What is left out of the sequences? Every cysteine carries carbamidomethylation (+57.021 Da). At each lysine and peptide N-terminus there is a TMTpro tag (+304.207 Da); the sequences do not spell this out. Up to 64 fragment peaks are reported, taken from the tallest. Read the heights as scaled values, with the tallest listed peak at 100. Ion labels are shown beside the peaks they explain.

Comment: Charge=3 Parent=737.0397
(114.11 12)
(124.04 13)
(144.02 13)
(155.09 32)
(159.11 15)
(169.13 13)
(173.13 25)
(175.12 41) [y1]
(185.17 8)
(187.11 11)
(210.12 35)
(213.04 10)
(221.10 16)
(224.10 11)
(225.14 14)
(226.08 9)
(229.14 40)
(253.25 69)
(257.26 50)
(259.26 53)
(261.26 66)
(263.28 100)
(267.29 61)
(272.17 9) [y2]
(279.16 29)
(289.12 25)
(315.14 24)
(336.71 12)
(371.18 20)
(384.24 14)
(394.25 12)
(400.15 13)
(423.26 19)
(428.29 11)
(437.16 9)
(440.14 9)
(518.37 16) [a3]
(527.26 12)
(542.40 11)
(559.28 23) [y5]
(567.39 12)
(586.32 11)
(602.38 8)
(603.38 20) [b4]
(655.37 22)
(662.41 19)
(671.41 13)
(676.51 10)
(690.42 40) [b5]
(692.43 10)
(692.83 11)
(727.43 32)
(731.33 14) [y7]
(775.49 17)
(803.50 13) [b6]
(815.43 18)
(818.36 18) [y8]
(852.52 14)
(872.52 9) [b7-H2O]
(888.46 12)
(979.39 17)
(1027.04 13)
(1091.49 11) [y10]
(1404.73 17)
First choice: AGLGSISLDLCSGDTGEPR, 90%
PTMs: only the fixed ones
Monoisotopic mass: 2208.1017 Da
Precursor error: -2.0 ppm
Share of listed intensity explained: 16%
Backbone bonds with an ion: 9 of 18
Protein: eEF1A lysine and N-terminal methyltransferase (Mettl13, G3GZJ7)
Location: 263-281
Species: Cricetulus griseus
Precursor neutral mass: 2208.097 Da
Order not shown by the fragments: A1-G4, S7-D9, L10-C11, G13-D14, T15-E17

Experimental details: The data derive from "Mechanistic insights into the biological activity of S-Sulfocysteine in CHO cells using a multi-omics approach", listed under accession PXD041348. The sample under study is from Cricetulus griseus. Recorded for this sample: run type: fraction series; strain: CHO-K1 GS; material: cells; extract: tryptic peptides, high pH reversed-phase fraction; fraction: fraction 2. Digest: trypsin. What were the spectra measured on? timsTOF Pro.